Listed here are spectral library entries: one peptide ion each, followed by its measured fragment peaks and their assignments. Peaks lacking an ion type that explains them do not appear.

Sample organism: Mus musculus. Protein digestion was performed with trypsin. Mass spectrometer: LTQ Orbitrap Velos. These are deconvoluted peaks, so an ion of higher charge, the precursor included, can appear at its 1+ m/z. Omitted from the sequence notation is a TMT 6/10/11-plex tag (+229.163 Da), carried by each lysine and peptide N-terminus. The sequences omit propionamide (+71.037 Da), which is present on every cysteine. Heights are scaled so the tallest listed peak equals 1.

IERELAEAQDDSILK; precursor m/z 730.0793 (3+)
2188.226, 1.000 "precursor"; 1699.857, 0.015 "b13"; 1586.779, 0.032 "b12"; 1499.755, 0.084 "b11"; 1384.725, 0.061 "b10"
1269.703, 0.029 "b9"; 1070.603, 0.028 "b7"; 1047.580, 0.011 "y7"; 919.526, 0.028 "y6"; 804.506, 0.055 "y5"
784.891, 0.011 "b12-H2O++"; 689.476, 0.067 "y4"; 602.442, 0.022 "y3"; 571.329, 0.020 "b8++"; 489.360, 0.093 "y2"
376.277, 0.051 "y1"; 230.171, 0.031 "whole tag"
Confidence: 0.99

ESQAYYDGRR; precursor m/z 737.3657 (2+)
1473.734, 0.348 "precursor"; 1299.624, 0.181 "b9"; 1281.597, 0.077 "b9-H2O"; 1143.509, 0.111 "b8"; 1098.504, 0.053 "y9-NH3"
1086.500, 0.394 "b7"; 971.469, 0.077 "b6"; 808.403, 0.131 "b5"; 780.410, 0.056 "a5"; 645.344, 0.188 "b4"
641.305, 0.040 "b9-H2O++"; 574.305, 0.128 "b3"; 558.260, 0.037 "y9++"; 546.313, 0.033 "a3"; 446.248, 0.072 "b2"
388.243, 0.231 "y3"; 371.217, 0.129 "y3-NH3"; 359.215, 0.220 "b1"; 331.220, 0.129 "y2"; 230.171, 0.234 "whole tag"
175.120, 1.000 "y1"; 158.093, 0.055 "y1-NH3"; 157.110, 0.029 "y1-H2O"; 136.076, 0.102 "imm(Y)"; 112.087, 0.069 "imm(R-NH3)"
Confidence: 0.99

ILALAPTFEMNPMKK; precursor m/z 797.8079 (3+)
2391.452, 1.000 "precursor"; 2049.195, 0.056 "y14"; 1936.115, 0.034 "y13"; 1865.082, 0.029 "y12"; 1751.990, 0.061 "y11"
1680.950, 0.117 "y10"; 1316.770, 0.012 "b10"; 1206.730, 0.038 "y6"; 1185.731, 0.031 "b9"; 1075.692, 0.053 "y5"
961.643, 0.161 "y4"; 909.608, 0.020 "b7"; 791.823, 0.019 "precursor-H2O+++"; 741.923, 0.011 "y8++"; 733.542, 0.013 "y2"
711.509, 0.203 "b5"; 640.472, 0.107 "b4"; 527.385, 0.076 "b3"; 475.226, 0.028 "int(PTFE)"; 456.347, 0.060 "b2"
376.282, 0.029 "y1"; 343.260, 0.083 "b1"; 315.266, 0.041 "a1"; 230.174, 0.091 "whole tag"; 120.083, 0.032 "imm(F)"
Confidence: 0.99